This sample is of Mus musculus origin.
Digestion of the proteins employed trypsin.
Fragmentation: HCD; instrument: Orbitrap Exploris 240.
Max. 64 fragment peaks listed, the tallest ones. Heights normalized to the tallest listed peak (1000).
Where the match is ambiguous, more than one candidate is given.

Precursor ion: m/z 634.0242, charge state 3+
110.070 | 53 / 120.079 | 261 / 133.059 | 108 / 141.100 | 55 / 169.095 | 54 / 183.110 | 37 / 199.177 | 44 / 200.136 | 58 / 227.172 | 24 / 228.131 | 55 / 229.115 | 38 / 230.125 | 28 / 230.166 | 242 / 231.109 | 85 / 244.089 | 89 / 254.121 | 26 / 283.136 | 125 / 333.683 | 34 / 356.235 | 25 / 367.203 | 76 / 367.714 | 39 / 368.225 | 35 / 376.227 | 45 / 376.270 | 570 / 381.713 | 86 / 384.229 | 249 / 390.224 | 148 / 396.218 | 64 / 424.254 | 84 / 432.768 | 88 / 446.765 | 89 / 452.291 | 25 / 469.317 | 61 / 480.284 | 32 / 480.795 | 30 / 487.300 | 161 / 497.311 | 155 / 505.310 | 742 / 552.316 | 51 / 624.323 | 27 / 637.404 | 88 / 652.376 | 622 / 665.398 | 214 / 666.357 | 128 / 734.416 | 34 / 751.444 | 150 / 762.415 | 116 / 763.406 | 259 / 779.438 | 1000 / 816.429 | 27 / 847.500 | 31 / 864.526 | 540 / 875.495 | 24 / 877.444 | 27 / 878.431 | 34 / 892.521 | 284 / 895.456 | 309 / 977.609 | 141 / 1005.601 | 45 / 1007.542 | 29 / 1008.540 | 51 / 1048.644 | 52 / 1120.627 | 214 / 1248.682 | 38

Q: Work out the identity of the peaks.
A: immonium F (120.079) | internal PA-CO (141.100) | internal PA (169.095) | internal LL-CO (199.177) | a2 (200.136) | internal LL (227.172) | b2 (228.131) | internal LD (229.115) | tag ion (230.166) | internal DQ (244.089) | internal PAN (283.136) | a3 (356.235) | b3-NH3 (367.203) | y1 (376.270) | b7-NH3++ (381.713) | b3 (384.229) | b7++ (390.224) | internal LPAN (396.218) | b8++ (446.765) | a4 (469.317) | b4-NH3 (480.284) | y2-H2O (487.300) | b4 (497.311) | y2 (505.310) | internal PANLLD (624.323) | a6 (637.404) | y3 (652.376) | b6 (665.398) | a7 (751.444) | b7-NH3 (762.415) | y4-NH3 (763.406) | b7 (779.438) | a8 (864.526) | b8-NH3 (875.495) | y5-H2O (877.444) | y5-NH3 (878.431) | b8 (892.521) | y5 (895.456) | a9 (977.609) | b9 (1005.601) | y6 (1008.540) | b10 (1120.627) | b11 (1248.682)

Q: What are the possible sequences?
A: INRLPANLLDQFEK(tmt) (99%)

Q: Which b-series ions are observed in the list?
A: b2, b3, b4, b6, b7, b8, b9, b10 and b11.